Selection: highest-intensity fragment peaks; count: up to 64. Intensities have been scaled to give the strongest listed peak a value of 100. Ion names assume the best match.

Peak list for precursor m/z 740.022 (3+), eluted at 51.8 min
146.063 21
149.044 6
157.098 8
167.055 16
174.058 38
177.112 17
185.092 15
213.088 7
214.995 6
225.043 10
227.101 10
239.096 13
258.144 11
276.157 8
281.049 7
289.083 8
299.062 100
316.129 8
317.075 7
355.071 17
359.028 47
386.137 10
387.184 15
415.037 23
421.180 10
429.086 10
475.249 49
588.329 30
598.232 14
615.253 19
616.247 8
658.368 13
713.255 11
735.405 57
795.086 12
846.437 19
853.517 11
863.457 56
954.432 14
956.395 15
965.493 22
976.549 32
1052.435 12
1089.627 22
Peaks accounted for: 276.157 = y2, 475.249 = y4, 588.329 = y5, 735.405 = y6, 863.457 = y7, 976.549 = y8, 1089.627 = y9, 658.368 = y11(2+), 965.493 = y17(2+), 174.058 = b1, 289.083 = b2, 386.137 = b3, 258.144 = y2-H2O, 387.184 = y3-NH3, 846.437 = y7-NH3, 146.063 = a1, 157.098 = int. PS-CO, 185.092 = int. PS, 213.088 = int. DP, 227.101 = int. PE, 615.253 = int. PSMANN
Possible identities:
1. [Acetyl]-MDPSMANNPELLQFLAQEK | confident, 99%
Modifications: acetylation on the N-terminus
Chemical formula: C96H152N24O32S2
Matched intensity: 54%
Bonds covered: 11 of 18
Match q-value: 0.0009
From protein: Mitochondrial import inner membrane translocase subunit TIM8 (TIM8, Q9XGY4)
Taxon: Arabidopsis thaliana
Neutral mass: 2217.044 Da
Order not shown by the fragments: S4-N8, P9-E10, A16-Q17, E18-K19

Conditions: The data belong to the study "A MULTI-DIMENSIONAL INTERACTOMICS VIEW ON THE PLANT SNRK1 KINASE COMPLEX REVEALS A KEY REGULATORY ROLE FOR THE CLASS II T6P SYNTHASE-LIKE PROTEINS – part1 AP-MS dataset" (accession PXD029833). Organism: Arabidopsis thaliana. The digest was prepared with trypsin.